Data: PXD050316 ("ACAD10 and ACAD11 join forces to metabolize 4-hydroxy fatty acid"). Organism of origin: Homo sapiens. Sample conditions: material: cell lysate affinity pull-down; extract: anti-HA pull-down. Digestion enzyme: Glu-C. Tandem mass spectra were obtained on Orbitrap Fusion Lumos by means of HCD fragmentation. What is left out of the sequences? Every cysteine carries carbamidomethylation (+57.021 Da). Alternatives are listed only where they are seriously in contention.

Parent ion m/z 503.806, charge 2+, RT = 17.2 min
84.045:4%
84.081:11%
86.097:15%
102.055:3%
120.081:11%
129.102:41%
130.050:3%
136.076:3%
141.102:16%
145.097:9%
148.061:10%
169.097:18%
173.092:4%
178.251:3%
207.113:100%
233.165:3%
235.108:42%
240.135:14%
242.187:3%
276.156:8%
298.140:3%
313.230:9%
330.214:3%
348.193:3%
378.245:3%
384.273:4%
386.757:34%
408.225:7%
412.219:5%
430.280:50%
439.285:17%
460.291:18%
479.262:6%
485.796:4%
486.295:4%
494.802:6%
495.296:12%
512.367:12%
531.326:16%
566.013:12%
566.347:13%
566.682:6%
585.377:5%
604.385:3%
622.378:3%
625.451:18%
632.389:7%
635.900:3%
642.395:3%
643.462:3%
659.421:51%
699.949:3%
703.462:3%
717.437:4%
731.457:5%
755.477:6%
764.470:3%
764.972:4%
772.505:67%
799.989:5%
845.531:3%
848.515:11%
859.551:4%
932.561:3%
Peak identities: 207.113 [a2] | 772.505 [y6] | 659.421 [y5] | 430.280 [b7^2] | 235.108 [b2] | 386.757 [y6^2] | 460.291 [y7^2] | 531.326 [y4] | 86.097 [imm. L/I] | 512.367 [internal KRVK] | 495.296 [precursor-17^2] | 84.081 [imm. K-17] | 120.081 [imm. F] | 148.061 [y1] | 276.156 [y2] | 632.389 [b5] | 755.477 [y6-17] | 494.802 [precursor-18^2] | 731.457 [b6] | 859.551 [b7] | 384.273 [internal KRV] | 84.045 [imm. E-18] | 102.055 [imm. E] | 242.187 [internal LK] | 703.462 [a6] | 330.214 [y5^2] | 642.395 [y5-17] | 130.050 [y1-18] | 348.193 [b3] | 378.245 [y6-17^2]
Best hit: SFLKRVKE
Certainty: almost certain, 99%
PTMs: none | Formula: C46H79N13O12 | Monoisotopic mass: 1005.5971 Da | Bonds covered: 7 of 7 | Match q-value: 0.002 | Protein: Large ribosomal subunit protein eL21 (RPL21, P46778) | Residues: 104-111 | Species: Homo sapiens | Specificity: one end was not made by the enzyme | Order not shown by the fragments: none